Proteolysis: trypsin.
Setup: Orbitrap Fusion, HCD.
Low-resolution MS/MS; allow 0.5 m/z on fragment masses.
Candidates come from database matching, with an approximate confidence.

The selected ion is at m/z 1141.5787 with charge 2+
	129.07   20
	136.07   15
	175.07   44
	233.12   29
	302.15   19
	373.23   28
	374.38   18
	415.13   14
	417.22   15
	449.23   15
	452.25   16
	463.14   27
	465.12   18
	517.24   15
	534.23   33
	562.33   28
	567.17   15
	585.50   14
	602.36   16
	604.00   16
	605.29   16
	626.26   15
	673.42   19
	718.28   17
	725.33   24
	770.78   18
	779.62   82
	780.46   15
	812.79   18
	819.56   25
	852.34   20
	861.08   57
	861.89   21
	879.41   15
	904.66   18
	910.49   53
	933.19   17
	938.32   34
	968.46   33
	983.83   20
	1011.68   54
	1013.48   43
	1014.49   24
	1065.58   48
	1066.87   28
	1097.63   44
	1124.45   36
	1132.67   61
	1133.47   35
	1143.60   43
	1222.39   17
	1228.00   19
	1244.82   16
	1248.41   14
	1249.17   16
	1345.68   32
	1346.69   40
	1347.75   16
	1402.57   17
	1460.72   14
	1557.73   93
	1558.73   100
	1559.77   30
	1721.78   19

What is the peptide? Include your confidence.
FLSDVYPDGFKGHTLTLSER
Confidence in the match: 0.99

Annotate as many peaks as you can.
{"1558.73": "y14+ 13C", "1557.73": "y14+", "779.62": "y14++", "1132.67": "precursor-H2O++", "861.08": "y15++", "1011.68": "y18++", "910.49": "y16++", "175.07": "y1+", "1013.48": "y9+", "534.23": "a5+", "968.46": "y17++", "1345.68": "y12+", "233.12": "a2+", "373.23": "y3-H2O+", "562.33": "b5+", "463.14": "b4+", "819.56": "y7+", "725.33": "b6+", "1014.49": "y9+ 13C", "673.42": "y12++", "718.28": "y6+", "605.29": "y5+", "136.07": "imm(Y)", "1460.72": "y13+"}

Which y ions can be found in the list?
y1, y5, y6, y7, y9, y12, y13, y14, y15, y16, y17 and y18.

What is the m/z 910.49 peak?
At m/z 910.49: y16++, corresponding to the last 16 residues (VYPDGFKGHTLTLSER), charge 2+.

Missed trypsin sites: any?
Uncut after K11; total 1.